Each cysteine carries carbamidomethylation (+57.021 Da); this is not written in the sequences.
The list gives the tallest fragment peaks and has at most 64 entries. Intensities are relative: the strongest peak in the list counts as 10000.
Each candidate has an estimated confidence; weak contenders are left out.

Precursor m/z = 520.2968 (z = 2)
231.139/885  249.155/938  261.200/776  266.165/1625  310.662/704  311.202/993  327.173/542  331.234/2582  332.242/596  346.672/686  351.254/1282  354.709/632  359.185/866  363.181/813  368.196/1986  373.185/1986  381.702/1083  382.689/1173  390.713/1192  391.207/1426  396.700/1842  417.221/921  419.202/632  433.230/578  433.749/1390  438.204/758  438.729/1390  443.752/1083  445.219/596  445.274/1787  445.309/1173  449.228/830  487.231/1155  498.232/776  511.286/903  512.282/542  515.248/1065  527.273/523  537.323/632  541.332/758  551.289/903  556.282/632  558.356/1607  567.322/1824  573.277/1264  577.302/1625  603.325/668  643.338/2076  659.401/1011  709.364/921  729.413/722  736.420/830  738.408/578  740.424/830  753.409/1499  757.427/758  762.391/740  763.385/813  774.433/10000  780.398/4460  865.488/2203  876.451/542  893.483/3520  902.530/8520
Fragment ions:
266.165 → b2
331.234 → y3
346.672 → b6-NH3^2+
363.181 → b3-H2O
381.702 → b7-H2O^2+
438.729 → b8-NH3^2+
445.274 → y4
511.286 → precursor-H2O^2+
541.332 → y5-NH3
558.356 → y5
577.302 → b5-H2O
659.401 → y6
709.364 → b6
762.391 → b7-H2O
763.385 → b7-NH3
774.433 → y7
780.398 → b7
865.488 → a8
876.451 → b8-NH3
893.483 → b8
902.530 → y8
Candidate peptides:
1) HKDTLNALK [0.99]
Molecular formula: C45H78N14O14 | Precursor error: -3.0 ppm | Matched intensity: 53% | Bond coverage: 8 of 8 | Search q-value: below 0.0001 | Neutral mass: 1038.579 Da

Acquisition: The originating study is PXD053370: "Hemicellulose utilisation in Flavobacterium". Species of origin: Flavobacterium sp. F52. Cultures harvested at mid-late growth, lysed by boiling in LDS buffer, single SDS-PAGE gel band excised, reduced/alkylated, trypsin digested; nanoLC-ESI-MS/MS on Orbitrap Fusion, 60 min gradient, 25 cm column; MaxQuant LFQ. The proteins had been digested by trypsin. Measured on Orbitrap Fusion.